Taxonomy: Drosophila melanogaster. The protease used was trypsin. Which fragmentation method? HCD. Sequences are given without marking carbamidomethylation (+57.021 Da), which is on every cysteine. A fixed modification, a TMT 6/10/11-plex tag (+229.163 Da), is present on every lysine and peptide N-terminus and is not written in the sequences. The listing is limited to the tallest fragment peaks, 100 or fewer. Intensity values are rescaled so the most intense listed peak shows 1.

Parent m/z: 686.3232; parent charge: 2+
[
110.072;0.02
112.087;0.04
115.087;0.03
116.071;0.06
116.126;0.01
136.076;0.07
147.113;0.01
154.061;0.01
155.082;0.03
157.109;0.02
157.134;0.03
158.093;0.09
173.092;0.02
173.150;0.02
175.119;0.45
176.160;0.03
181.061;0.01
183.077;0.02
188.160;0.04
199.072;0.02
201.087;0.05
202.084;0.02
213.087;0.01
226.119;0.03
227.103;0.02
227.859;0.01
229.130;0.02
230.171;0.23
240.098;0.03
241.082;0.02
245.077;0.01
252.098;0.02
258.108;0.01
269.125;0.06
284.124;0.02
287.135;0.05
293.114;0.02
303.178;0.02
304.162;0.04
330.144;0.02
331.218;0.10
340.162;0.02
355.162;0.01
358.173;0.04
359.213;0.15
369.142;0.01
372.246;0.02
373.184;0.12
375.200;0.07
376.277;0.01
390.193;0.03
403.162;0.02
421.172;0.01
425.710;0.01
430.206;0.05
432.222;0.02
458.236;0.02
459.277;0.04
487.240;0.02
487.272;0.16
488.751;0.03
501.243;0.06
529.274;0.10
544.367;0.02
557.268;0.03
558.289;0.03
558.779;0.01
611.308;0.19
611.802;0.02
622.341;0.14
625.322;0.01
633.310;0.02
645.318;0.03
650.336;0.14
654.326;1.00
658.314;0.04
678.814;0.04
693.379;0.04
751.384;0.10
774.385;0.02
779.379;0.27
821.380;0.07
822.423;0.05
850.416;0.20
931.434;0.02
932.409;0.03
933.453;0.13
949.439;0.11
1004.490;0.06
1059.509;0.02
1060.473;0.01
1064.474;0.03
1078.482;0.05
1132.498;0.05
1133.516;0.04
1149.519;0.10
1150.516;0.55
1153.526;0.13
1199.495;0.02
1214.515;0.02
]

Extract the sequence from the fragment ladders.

With m/z 686.3232 and charge 2+, the precursor has a neutral mass of 1370.632 Da.

Series: y; read from: C-terminus; start: water plus a proton (19.018):
y1 175.119: +156.101 = R
y2 304.162: +129.043 = E
y3 375.200: +71.038 = A
The whole peptide (MH+) lies 996.44 above the last y ion, matching a gap that this step does not resolve

b ladder (N-terminus first), start = proton (1.007):
b1 359.213: +358.206 = E with the terminal +229.16
b2 487.272: +128.059 = Q
b3 650.336: +163.064 = Y
b4 779.379: +129.043 = E
b5 850.416: +71.037 = A

b 850.416 plus y 375.200 differs from the neutral mass plus two protons by 147.03 = M(+15.99)

matched_peptide = EQYEAM(ox)AER; calculated_mass = 1370.634 Da.

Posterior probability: 99%
Ions assigned: 175.119 = y(1), 304.162 = y(2), 375.200 = y(3), 359.213 = b(1), 487.272 = b(2), 650.336 = b(3), 779.379 = b(4), 850.416 = b(5), 157.109 = y(1)-18, 158.093 = y(1)-17, 287.135 = y(2)-17, 358.173 = y(3)-17, 458.236 = y(4)-64, 529.274 = y(5)-64, 658.314 = y(6)-64, 821.380 = y(7)-64, 949.439 = y(8)-64, 633.310 = b(3)-17, 933.453 = b(6)-64, 1004.490 = b(7)-64, 331.218 = a(1), 459.277 = a(2), 622.341 = a(3), 751.384 = a(4), 822.423 = a(5), 654.326 = precursor-64^2+, 403.162 = QYE-18 internal, 421.172 = QYE internal, 112.087 = imm. R-17, 136.076 = imm. Y, 230.171 = cleaved tag